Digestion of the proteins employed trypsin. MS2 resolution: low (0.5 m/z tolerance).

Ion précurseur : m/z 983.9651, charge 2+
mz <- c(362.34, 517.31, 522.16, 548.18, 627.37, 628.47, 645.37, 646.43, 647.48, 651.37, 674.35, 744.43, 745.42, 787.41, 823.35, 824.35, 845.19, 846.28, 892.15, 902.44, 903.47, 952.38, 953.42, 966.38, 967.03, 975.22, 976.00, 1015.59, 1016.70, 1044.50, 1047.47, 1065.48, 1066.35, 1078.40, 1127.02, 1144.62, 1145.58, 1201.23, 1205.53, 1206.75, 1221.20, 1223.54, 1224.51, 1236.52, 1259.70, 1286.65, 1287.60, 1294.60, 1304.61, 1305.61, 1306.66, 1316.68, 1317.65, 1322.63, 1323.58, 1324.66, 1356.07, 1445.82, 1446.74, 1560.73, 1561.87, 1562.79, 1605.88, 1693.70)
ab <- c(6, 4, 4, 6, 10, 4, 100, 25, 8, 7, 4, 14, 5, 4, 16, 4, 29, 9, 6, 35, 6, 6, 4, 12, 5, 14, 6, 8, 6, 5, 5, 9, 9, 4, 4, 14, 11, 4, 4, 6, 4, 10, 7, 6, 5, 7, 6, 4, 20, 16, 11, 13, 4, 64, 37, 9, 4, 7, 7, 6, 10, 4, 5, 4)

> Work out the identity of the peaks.
362.34 is y3 +SQK, 548.18 is y4 +W, 645.37 is y5 +P, 744.43 is y6 +V, 902.44 is y8 +GT, 1015.59 is y9 +L, 1144.62 is y10 +E, 1259.70 is y11 +D, 1316.68 is y12 +G, 1445.82 is y13 +E, 1560.73 is y14 +D, 845.19 is y15(2+) +K, 522.16 is b4, 651.37 is b5 +E, 823.35 is b7 +GD, 952.38 is b8 +E, 1065.48 is b9 +L, 1223.54 is b11 +GT, 1322.63 is b12 +V, 1605.88 is b14 +PW, 627.37 is y5-H2O, 1047.47 is b9-H2O, 1205.53 is b11-H2O, 1304.61 is b12-H2O, 1294.60 is a12, 975.22 is prec-H2O(2+), 628.47 is y5-H2O+i, 646.43 is y5+i, 745.42 is y6+i, 824.35 is b7+i, 903.47 is y8+i, 953.42 is b8+i, 1016.70 is y9+i, 1145.58 is y10+i, 1224.51 is b11+i, 1317.65 is y12+i, 1323.58 is b12+i, 1446.74 is y13+i

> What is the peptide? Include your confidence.
MFKDEGDELGTVPWSQK
Posterior probability: 99%

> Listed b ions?
b4, b5, b7, b8, b9, b11, b12 and b14.